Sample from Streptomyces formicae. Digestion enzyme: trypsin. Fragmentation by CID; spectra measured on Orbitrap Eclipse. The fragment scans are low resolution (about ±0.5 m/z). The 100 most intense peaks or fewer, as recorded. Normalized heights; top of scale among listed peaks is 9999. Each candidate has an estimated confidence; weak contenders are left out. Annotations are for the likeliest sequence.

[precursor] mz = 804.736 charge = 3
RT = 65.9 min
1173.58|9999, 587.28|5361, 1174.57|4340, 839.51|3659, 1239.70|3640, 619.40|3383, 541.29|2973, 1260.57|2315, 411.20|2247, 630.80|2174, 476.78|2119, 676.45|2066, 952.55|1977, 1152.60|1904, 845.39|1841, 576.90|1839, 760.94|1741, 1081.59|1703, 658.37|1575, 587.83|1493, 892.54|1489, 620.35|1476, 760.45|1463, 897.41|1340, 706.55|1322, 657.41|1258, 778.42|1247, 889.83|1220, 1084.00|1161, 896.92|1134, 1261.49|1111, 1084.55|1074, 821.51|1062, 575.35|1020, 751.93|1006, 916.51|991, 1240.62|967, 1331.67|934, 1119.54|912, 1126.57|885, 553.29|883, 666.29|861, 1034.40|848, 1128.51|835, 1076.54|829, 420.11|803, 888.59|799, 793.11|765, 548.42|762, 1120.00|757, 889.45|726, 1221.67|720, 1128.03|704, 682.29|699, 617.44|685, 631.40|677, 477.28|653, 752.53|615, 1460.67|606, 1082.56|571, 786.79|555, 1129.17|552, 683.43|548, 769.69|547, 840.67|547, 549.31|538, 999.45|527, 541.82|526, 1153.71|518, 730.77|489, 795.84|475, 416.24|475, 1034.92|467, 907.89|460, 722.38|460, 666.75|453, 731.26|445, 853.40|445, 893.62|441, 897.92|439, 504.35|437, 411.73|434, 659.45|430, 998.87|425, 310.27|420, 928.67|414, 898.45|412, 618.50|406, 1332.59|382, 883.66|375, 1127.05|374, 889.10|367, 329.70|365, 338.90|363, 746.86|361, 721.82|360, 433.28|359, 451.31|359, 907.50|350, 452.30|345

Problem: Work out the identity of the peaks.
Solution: y4 (416.24), y5 +H (553.29), y6 +E (682.29), y7 +Y (845.39), y8 +A (916.51), y9 +C[+57.0215] (1076.54), y10 +P (1173.58), y10^2 (587.28), y11 +S (1260.57), y11^2 (630.80), y12 +A (1331.67), y12^2 (666.29), y13 +E (1460.67), y13^2 (730.77), b1 +[+304.2071]-Q (433.28), b2 +A (504.35), b3 +A (575.35), b4 +T (676.45), b5 +Y (839.51), b6 +L (952.55), b6^2 (476.78), b7 +E (1081.59), b7^2 (541.29), b8 +A (1152.60), b9 +S (1239.70), b16^2 (1034.40), b17^2 +V (1084.00), b18^2 +A (1119.54), y12-H2O^2 (657.41), y14-H2O^2 (778.42), b4-H2O (658.37), b5-H2O (821.51), b9-H2O (1221.67), b5 isotope (840.67), b7 isotope (1082.56), b8 isotope (1153.71), y10 isotope (1174.57), b9 isotope (1240.62), y11 isotope (1261.49), y12 isotope (1332.59)

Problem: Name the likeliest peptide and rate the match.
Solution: [+304.2071]-QAATYLEASPC[+57.0215]AYEHAVAR
Estimated probability: 0.99

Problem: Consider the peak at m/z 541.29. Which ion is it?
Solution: The peak at m/z 541.29 belongs to b7^2, i.e. the first 7 residues (QAATYLE), charge 2+.

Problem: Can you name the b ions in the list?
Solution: b1, b2, b3, b4, b5, b6, b7, b8, b9, b16, b17 and b18.

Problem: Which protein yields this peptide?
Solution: Cys-tRNA(Pro) deacylase YbaK (KY5_7030, A0A291QKF2), residues 824 to 842.

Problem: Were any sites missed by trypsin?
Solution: Missed sites: 0.